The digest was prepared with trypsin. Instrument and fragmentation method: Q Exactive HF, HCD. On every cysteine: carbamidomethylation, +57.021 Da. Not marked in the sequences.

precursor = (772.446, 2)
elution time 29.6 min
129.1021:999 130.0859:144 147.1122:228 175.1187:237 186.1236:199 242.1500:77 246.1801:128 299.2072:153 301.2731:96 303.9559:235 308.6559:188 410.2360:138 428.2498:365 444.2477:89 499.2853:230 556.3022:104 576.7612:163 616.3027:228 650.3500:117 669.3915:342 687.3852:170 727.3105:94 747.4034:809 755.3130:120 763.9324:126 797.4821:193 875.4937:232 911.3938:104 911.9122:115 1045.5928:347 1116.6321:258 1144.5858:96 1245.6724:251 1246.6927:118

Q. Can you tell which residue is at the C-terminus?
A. K, lysine.

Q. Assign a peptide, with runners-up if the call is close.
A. LGKEAGLKPFEQVK
Estimated probability: 99%

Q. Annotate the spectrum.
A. 147.1122 y1; 246.1801 y2; 650.3500 y5; 747.4034 y6; 875.4937 y7; 1045.5928 y9; 1116.6321 y10; 1245.6724 y11; 687.3852 y12^2; 299.2072 b3; 428.2498 b4; 499.2853 b5; 556.3022 b6; 669.3915 b7; 797.4821 b8; 129.1021 y1-H2O; 130.0859 y1-NH3; 410.2360 b4-H2O; 763.9324 precursor-NH3^2; 186.1236 int(GK); 242.1500 int(AGL)